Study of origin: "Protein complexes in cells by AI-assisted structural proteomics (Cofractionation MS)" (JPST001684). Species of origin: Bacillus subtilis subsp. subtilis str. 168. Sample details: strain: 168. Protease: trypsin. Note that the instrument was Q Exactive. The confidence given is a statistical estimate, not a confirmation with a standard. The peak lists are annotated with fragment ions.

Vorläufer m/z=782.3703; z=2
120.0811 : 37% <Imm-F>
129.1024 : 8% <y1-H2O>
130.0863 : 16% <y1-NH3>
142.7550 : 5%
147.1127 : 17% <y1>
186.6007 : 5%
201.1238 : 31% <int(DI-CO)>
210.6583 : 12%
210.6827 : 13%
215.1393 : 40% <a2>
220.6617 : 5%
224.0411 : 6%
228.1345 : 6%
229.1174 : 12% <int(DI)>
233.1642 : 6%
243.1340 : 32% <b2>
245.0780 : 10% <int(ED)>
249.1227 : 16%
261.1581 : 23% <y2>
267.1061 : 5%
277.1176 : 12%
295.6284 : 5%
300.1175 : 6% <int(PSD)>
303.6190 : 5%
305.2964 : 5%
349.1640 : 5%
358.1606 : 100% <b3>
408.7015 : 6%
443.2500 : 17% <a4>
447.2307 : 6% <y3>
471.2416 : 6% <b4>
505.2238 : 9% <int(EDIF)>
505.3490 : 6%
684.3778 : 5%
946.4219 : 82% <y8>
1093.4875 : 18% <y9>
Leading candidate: LEDIFPSDEAWNK
Conf.: 99%
PTMs: none; Chemical formula: C71H102N16O24; Protein's organism: Bacillus subtilis; Neutral mass: 1562.726 Da; Residues the ladder does not order: L1-E2, P6-A10